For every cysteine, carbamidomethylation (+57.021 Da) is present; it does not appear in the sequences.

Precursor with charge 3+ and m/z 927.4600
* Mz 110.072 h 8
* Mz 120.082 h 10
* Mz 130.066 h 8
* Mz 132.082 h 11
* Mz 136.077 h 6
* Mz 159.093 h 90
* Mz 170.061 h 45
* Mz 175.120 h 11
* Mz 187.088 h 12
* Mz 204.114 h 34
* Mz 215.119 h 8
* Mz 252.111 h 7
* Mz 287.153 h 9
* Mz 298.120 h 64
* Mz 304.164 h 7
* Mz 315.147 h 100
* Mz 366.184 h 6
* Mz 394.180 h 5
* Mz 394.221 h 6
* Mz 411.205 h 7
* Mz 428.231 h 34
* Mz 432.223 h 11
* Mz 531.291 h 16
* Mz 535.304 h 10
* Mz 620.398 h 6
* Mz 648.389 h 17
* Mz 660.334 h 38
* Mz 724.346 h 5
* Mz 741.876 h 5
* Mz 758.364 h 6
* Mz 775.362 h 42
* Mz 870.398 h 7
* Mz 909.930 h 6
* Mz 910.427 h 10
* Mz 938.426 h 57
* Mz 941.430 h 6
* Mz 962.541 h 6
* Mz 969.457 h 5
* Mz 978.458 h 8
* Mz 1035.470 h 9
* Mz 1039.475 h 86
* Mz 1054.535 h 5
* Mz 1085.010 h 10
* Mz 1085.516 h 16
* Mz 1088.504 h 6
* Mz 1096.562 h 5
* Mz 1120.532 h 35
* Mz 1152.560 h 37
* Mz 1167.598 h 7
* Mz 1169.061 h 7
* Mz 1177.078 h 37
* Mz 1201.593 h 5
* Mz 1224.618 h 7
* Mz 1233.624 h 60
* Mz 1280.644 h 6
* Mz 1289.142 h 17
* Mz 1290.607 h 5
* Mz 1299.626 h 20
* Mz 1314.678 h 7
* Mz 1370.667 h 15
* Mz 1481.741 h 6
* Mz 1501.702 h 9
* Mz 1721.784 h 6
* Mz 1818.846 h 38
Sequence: WQLLAVNHPGYMAFLTYDEVQER
Chance of being right: 0.99
Chemical formula: C128H186N32O36S; Calculated monoisotopic mass: 2779.3428 Da; Matched intensity: 79%; Species: Homo sapiens; Residues whose order the peaks leave open: W1-Q2, G10-Y11
Assigned peaks: 110.072 imm(H) | 120.082 imm(F) | 136.077 imm(Y) | 159.093 imm(W) | 175.120 y1 | 252.111 int NH | 287.153 a2 | 298.120 b2-NH3 | 304.164 y2 | 315.147 b2 | 411.205 b3-NH3 | 428.231 b3 | 432.223 y3 | 531.291 y4 | 660.334 y5 | 775.362 y6 | 909.930 y15^2+ | 910.427 y15^2+ 13C | 938.426 y7 | 969.457 y16-H2O^2+ | 978.458 y16^2+ | 1035.470 y17^2+ | 1039.475 y8 | 1085.010 y18^2+ | 1085.516 y18^2+ 13C | 1120.532 y19^2+ | 1152.560 y9 | 1177.078 y20^2+ | 1224.618 y21-H2O^2+ | 1233.624 y21^2+ | 1289.142 y22-NH3^2+ | 1299.626 y10 | 1370.667 y11 | 1481.741 b13 | 1501.702 y12 | 1721.784 y14 | 1818.846 y15

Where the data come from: The sample derives from Homo sapiens. MS2 fragmentation method: HCD.